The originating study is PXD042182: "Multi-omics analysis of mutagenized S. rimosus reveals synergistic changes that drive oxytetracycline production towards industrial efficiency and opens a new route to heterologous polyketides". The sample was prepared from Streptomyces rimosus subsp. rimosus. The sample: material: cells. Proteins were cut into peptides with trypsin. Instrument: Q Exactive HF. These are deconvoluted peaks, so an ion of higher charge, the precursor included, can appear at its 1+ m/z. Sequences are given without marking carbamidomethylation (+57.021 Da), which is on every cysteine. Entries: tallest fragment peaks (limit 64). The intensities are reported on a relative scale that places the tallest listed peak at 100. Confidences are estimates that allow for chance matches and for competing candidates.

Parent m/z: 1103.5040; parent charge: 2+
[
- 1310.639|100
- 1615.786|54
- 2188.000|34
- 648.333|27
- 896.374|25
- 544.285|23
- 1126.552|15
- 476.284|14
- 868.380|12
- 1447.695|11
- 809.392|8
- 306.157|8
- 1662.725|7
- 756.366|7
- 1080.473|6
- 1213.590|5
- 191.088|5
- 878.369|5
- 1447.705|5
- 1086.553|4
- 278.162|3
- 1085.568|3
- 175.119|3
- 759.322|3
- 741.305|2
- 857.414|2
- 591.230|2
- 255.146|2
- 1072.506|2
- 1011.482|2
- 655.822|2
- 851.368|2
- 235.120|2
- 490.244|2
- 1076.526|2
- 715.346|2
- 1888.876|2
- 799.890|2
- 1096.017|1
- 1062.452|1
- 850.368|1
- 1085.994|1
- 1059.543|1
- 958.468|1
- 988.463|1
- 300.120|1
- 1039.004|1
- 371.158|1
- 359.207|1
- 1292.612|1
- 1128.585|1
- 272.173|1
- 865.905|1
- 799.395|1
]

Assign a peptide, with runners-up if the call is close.
ETSASDPAHPSPATTPDGGASPR (0.99)

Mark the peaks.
{"1310.639": "y14", "1615.786": "y17", "896.374": "b9", "544.285": "y6", "1126.552": "y12", "868.380": "a9", "1447.695": "y15", "306.157": "int PAH", "1662.725": "b17", "756.366": "y8", "1080.473": "b11", "1213.590": "y13", "878.369": "b9-H2O", "175.119": "y1", "759.322": "b8", "741.305": "b8-H2O", "857.414": "y9", "591.230": "b6", "255.146": "y2-NH3", "1011.482": "y11-H2O", "655.822": "y14++", "851.368": "b18-H2O++", "235.120": "int HP", "490.244": "int PAHPS", "715.346": "y15-H2O++", "1888.876": "y20", "799.890": "y17-NH3++", "1062.452": "b11-H2O", "958.468": "y10", "988.463": "y21++", "300.120": "b3-H2O", "371.158": "b4-H2O", "359.207": "y3", "1292.612": "y14-H2O", "272.173": "y2", "865.905": "y18++", "799.395": "y17-H2O++"}

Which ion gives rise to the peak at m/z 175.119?
m/z 175.119: y1, the last residue (R), charge 1+.

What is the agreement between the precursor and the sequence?
The calculated m/z comes out at 1103.5040, for an error of 0.0 ppm.

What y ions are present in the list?
y1, y2, y3, y6, y8, y9, y10, y12, y13, y14, y15, y17, y18, y20 and y21.